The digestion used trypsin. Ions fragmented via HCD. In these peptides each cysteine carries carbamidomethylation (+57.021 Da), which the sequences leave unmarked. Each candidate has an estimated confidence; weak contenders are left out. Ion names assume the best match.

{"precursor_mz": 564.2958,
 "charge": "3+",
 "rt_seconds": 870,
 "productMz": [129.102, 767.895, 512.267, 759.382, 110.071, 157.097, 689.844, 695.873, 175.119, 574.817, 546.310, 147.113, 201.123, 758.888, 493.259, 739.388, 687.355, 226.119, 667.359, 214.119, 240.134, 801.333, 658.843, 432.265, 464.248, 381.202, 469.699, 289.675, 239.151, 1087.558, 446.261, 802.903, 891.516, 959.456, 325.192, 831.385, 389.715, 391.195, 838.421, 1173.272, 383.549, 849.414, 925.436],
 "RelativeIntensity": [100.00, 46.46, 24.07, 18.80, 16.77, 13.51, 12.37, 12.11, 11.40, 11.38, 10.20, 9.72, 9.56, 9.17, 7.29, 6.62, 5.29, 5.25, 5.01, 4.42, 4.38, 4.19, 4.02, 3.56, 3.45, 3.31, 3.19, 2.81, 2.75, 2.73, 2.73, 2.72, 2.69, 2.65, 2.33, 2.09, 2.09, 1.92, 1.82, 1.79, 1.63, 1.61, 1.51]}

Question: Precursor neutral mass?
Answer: (m/z − 1.00728) × 3 = 1689.866 Da.

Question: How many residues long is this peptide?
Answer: 17 residues in total.

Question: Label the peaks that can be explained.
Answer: 175.119 [y1 +R]; 391.195 [y3 +ES]; 546.310 [y9(2+)]; 574.817 [y10(2+) +G]; 667.359 [y12(2+) +GQ]; 695.873 [y13(2+) +G]; 739.388 [y14(2+) +S]; 493.259 [y14(3+)]; 767.895 [y15(2+) +G]; 512.267 [y15(3+)]; 157.097 [b2 +GV]; 214.119 [b3 +G]; 758.888 [b16(2+)]; 658.843 [y12-NH3(2+)]; 687.355 [y13-NH3(2+)]; 759.382 [y15-NH3(2+)]; 129.102 [a2]

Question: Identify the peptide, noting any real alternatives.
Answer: GVGSGGQGPPPPRRESR
Estimated confidence: almost certain, 99%